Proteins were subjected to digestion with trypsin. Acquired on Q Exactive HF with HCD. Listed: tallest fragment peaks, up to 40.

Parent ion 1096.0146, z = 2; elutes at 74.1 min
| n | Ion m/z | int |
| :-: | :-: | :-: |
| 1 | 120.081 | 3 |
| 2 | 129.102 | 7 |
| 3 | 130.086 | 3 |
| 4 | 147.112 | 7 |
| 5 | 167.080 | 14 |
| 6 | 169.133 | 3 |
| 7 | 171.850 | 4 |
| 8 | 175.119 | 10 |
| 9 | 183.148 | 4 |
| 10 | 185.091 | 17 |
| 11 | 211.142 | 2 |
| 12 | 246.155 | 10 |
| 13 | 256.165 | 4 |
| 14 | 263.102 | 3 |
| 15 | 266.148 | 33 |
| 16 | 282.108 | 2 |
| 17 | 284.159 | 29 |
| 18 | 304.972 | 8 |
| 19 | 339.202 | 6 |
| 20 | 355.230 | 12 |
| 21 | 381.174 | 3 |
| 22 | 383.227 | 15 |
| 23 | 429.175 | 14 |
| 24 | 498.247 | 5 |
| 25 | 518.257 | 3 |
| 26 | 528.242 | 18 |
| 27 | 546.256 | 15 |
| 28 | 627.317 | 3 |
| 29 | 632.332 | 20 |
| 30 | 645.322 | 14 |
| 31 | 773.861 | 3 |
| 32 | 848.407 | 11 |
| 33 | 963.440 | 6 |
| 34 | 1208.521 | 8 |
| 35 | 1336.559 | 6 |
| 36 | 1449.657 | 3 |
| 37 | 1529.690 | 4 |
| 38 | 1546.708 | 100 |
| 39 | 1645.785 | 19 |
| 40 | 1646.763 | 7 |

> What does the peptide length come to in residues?
It contains 20 residues.

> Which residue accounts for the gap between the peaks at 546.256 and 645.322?
Peak-to-peak difference 99.066; matches valine (V), residue mass 99.068.

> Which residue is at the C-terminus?
Residue: arginine (R).

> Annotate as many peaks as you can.
175.119 → y1 +R
246.155 → y2 +A
632.332 → y6
848.407 → y8 +TD
963.440 → y9 +D
1208.521 → y11 +NM
1336.559 → y12 +Q
1449.657 → y13 +L
1546.708 → y14 +P
773.861 → y14²⁺
1645.785 → y15 +V
263.102 → b2 +FD
546.256 → b5 +PSV
645.322 → b6 +V
1529.690 → y14-NH3
429.175 → b4-H2O
528.242 → b5-H2O
627.317 → b6-H2O
518.257 → a5
167.080 → PS-H2O internal
183.148 → PL-CO internal
185.091 → PS internal
211.142 → PL internal
266.148 → PSV-H2O internal
284.159 → PSV internal
339.202 → PLQ internal
383.227 → PSVV internal
120.081 → imm(F)

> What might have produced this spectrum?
{"FDPSVVPLQNMDTDSLGEAR": "99%"}

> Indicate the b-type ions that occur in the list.
b2, b5 and b6.

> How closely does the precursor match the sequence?
Calculated m/z 1096.0204 implies an error of -5.3 ppm.

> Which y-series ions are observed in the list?
y1, y2, y6, y8, y9, y11, y12, y13, y14 and y15.

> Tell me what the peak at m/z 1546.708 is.
Identity of m/z 1546.708: y14 - the last 14 residues (PLQNMDTDSLGEAR), charge 1+.